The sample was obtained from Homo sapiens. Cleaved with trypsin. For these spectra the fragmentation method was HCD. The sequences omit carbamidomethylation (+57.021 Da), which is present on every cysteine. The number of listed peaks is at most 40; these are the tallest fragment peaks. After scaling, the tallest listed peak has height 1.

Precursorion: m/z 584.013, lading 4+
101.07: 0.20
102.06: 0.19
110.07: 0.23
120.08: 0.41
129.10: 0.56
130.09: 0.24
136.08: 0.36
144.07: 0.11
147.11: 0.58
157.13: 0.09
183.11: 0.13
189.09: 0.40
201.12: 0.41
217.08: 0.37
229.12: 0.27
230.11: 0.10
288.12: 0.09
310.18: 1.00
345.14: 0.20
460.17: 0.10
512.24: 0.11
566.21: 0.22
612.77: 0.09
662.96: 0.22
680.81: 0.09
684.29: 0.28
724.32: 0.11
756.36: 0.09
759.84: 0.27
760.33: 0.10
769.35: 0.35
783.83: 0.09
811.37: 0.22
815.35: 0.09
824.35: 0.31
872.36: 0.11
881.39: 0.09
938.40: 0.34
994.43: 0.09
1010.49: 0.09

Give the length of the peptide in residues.
20 residues long.

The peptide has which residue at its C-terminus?
K = lysine.

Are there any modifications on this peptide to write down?
Affirmative: deamidation on N16.

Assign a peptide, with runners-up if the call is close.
{"IDTQDIEASHYRGYGN[Deamidated]SDYK": "firm, 99%"}

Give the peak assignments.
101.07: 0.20 [imm Q]
102.06: 0.19 [imm E]
110.07: 0.23 [imm H]
120.08: 0.41 [none]
129.10: 0.56 [y1-H2O]
130.09: 0.24 [y1-NH3]
136.08: 0.36 [imm Y]
144.07: 0.11 [none]
147.11: 0.58 [y1]
157.13: 0.09 [none]
183.11: 0.13 [none]
189.09: 0.40 [int DT-CO]
201.12: 0.41 [a2]
217.08: 0.37 [int DT]
229.12: 0.27 [b2]
230.11: 0.10 [int TQ]
288.12: 0.09 [int EAS]
310.18: 1.00 [y2]
345.14: 0.20 [int DTQ]
460.17: 0.10 [int DTQD]
512.24: 0.11 [y4]
566.21: 0.22 [none]
612.77: 0.09 [none]
662.96: 0.22 [none]
680.81: 0.09 [y11²⁺]
684.29: 0.28 [y6]
724.32: 0.11 [y12²⁺]
756.36: 0.09 [none]
759.84: 0.27 [y13²⁺]
760.33: 0.10 [none]
769.35: 0.35 [none]
783.83: 0.09 [none]
811.37: 0.22 [none]
815.35: 0.09 [y14-H2O²⁺]
824.35: 0.31 [y14²⁺]
872.36: 0.11 [none]
881.39: 0.09 [none]
938.40: 0.34 [y16²⁺]
994.43: 0.09 [none]
1010.49: 0.09 [none]

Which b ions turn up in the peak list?
b2.

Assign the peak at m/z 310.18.
m/z 310.18: y2, the last 2 residues (YK), charge 1+.

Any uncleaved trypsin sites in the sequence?
1 altogether: after R12.